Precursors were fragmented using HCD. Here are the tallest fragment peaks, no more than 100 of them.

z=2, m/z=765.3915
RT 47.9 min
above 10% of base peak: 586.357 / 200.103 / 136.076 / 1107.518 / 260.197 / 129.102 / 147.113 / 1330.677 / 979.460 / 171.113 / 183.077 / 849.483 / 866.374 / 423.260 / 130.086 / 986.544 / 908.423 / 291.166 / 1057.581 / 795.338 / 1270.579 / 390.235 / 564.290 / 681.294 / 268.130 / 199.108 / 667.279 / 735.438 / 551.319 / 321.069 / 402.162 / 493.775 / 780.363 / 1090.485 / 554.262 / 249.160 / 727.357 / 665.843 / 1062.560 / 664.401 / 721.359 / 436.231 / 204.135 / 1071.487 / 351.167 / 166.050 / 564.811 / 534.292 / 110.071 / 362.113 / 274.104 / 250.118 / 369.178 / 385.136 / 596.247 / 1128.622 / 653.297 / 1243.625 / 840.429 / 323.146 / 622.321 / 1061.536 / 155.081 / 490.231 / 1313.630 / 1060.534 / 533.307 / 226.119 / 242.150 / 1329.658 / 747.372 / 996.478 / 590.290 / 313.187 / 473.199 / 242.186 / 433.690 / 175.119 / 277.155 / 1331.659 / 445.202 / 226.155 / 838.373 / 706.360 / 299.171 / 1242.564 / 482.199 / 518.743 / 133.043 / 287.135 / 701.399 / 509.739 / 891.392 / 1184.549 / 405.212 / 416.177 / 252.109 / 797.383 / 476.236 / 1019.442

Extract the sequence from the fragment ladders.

The precursor at m/z 765.3915, charge 2+, has a neutral mass of 1528.768 Da.

Stepping through the y ions from the C-terminus, beginning from water plus a proton (19.018):
y1 147.113: +128.095 = K
y2 260.197: +113.084 = L/I
y3 423.260: +163.063 = Y
y4 551.319: +128.059 = Q
y5 664.401: +113.082 = L/I
y6 735.438: +71.037 = A
y7 849.483: +114.045 = N
y8 986.544: +137.061 = H
y9 1057.581: +71.037 = A
y10 1128.622: +71.041 = A
y12 1330.677: +202.055 = maybe D + S; order not shown
Delta (MH+ - last y): 199.10 = maybe A + Q; order not shown

b ions: N-terminus first, starting mass one proton (1.007):
b2 200.103: +199.096 = maybe A + Q; order not shown
b3 287.135: +87.032 = S
b4 402.162: +115.027 = D
b5 473.199: +71.037 = A
b7 681.294: +208.095 = maybe A + H; order not shown
b8 795.338: +114.044 = N
b9 866.374: +71.036 = A
b10 979.460: +113.086 = L/I
b11 1107.518: +128.058 = Q
b12 1270.579: +163.061 = Y
From: last b ion; to: whole peptide (MH+ - H2O); difference: 241.19 = maybe K + L/I; order not shown

Combined: [199.096 Da]SDAAHNALQYLK. These steps give only the mass of each gap. L stands for leucine or isoleucine, which have the same mass.

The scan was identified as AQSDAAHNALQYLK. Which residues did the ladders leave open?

199.096 = AQ (calculated 199.096)
Its calculated mass is 1528.763 Da, and the precursor gives 1528.768.

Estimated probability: 99%
Assigned peaks: 200.10 b2; 136.08 imm. Y; 1107.52 b11; 260.20 y2; 129.10 y1-H2O; 147.11 y1; 1330.68 y12; 979.46 b10; 183.08 b2-NH3; 849.48 y7; 866.37 b9; 423.26 y3; 130.09 y1-NH3; 986.54 y8; 1057.58 y9; 795.34 b8; 1270.58 b12; 681.29 b7; 735.44 y6; 551.32 y4; 402.16 b4; 493.78 y8^2; 1090.49 b11-NH3; 554.26 b11^2; 249.16 YL-CO internal; 665.84 y12^2; 664.40 y5; 721.36 y13-NH3^2; 436.23 HNAL internal; 564.81 y10^2; 534.29 y4-NH3; 110.07 imm. H; 274.10 SDA internal; 385.14 b4-NH3; 1128.62 y10; 653.30 a7; 323.15 AHN internal; 622.32 y11^2; 490.23 b10^2; 533.31 y4-H2O; 242.15 LQ internal; 313.19 ALQ internal; 473.20 b5; 242.19 y2-H2O; 433.69 b9^2; 277.16 YL internal; 445.20 a5; 299.17 NAL internal; 287.14 b3; 405.21 LQY internal; 252.11 HN internal